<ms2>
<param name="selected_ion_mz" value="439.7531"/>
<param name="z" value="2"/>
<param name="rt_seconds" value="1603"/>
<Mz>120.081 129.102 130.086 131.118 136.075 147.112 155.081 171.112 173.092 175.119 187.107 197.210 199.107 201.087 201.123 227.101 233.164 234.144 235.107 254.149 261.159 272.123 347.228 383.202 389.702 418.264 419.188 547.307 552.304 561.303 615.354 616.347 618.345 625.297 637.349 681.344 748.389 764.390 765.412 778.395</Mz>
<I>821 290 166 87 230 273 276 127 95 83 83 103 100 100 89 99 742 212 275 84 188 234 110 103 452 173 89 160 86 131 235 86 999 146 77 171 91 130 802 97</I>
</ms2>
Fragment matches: imm F 120.081; y1-H2O 129.102; y1-NH3 130.086; y1 147.112; int AE-CO 173.092; int AE 201.087; y4-NH3++ 201.123; a2 233.164; y2 234.144; b2 261.159; int AEA 272.123; y3 347.228; y4 418.264; int FAEA 419.188; y5 547.307; y6 618.345; y7-NH3 748.389; y7 765.412
Putative peptide: IFAEALSK [secure]
Calculated mass: 877.4909 Da
Precursor error: +0.8 ppm
Share of listed intensity explained: 63%
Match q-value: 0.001
Observed mass: 877.492 Da
Residues the ladder does not order: none

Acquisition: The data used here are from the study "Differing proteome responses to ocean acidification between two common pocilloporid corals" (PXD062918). Species of origin: Stylophora pistillata. The sample: material: whole body tissue; treatment: seawater pCO2 ~940 ppm; time: 62 days; medium: seawater at 28 C; method: Q Exactive HF, label-free. enzyme=trypsin. MS/MS fragmentation: HCD.